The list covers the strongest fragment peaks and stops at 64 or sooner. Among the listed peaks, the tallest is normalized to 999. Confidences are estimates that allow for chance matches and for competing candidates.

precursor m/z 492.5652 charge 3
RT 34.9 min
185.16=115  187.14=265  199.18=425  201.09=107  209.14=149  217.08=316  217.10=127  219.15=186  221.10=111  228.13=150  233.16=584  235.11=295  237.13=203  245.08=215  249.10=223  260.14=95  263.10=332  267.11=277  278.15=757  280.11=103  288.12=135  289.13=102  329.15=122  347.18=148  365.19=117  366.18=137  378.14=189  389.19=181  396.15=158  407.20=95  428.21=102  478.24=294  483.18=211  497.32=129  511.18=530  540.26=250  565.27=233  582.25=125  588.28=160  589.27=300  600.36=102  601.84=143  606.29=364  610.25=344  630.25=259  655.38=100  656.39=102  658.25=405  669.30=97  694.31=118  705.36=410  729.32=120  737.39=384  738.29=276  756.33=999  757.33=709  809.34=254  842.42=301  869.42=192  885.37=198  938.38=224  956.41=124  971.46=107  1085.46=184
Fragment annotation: 278.15 -> y2 +MK | 407.20 -> y3 +E | 478.24 -> y4 +A | 606.29 -> y5 +Q | 705.36 -> y6 +V | 842.42 -> y7 +H | 971.46 -> y8 +E | 260.14 -> y2-18 | 389.19 -> y3-18 | 588.28 -> y5-18 | 589.27 -> y5-17 | 233.16 -> a2 | 329.15 -> internal QAE | 365.19 -> internal HVQ | 366.18 -> internal EHV | 378.14 -> internal EEH-18 | 396.15 -> internal EEH | 428.21 -> internal VQAE | 511.18 -> internal DEEH
What it could be:
1) IFDEEHVQAEMK, probability 99%
Theoretical neutral mass: 1474.6762 Da
Error: -1.7 ppm
Matched intensity: 33%
Bond coverage: 7 of 11
Protein match: Cytochrome c oxidase subunit IV (LMXM_12_0670, E9ANZ4)
Position in protein: 143-154
Observed mass: 1474.674 Da
Order not shown by the fragments: I1-E4, M11-K12

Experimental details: Organism: Leishmania mexicana MHOM/GT/2001/U1103. The sample: strain: MHOM/GT/2001/U1103 Cas9 T7; material: flagellar skeletons (axonemes) of promastigotes; genotype: parental (Cas9 T7); extract: detergent- and salt-insoluble flagellar skeleton fraction. Cleaved with trypsin. Which instrument and fragmentation? Q Exactive and HCD.